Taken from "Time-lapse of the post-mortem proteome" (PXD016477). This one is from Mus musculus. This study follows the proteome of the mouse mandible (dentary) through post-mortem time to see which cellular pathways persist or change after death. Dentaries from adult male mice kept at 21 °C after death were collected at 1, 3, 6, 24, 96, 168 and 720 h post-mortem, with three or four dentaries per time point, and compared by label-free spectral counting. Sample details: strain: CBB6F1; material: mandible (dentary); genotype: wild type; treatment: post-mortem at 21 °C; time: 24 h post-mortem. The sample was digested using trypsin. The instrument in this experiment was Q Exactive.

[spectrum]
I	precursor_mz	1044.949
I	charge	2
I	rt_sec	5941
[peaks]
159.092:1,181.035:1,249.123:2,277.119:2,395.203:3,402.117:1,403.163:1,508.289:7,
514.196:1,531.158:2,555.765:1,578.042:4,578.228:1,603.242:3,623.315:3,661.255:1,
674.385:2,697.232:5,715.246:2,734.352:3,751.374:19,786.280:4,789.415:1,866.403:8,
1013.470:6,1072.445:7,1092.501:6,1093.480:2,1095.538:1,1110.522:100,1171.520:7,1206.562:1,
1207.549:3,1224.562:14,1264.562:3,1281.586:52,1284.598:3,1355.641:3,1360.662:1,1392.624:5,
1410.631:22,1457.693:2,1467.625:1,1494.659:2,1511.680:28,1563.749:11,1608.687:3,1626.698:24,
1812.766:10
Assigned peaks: y3 = 395.203, y4 = 508.289, y5 = 623.315, y6 = 751.374, y7 = 866.403, y8 = 1013.470, y9 = 1110.522, y9^2+ = 555.765, y10 = 1224.562, y11 = 1281.586, y12 = 1410.631, y13 = 1511.680, y14 = 1626.698, b2 = 277.119, b4 = 578.228, y6-NH3 = 734.352, y10-H2O = 1206.562, y10-NH3 = 1207.549, y11-NH3 = 1264.562, y12-H2O = 1392.624, y13-NH3 = 1494.659, y14-H2O = 1608.687, a2 = 249.123, int(WDT) = 403.163, int(PFDQD) = 603.242, imm W = 159.092
Candidates:
- FEWDTEGNPFDQDIYGR [99%]
PTMs: none
Elemental formula: C94H125N23O32
Monoisotopic mass: 2087.8861 Da
Backbone bonds with an ion: 13 of 16
Neutral mass: 2087.883 Da
Termini: one end was not made by the enzyme
Residues the ladder does not order: F1-E2, Y15-R17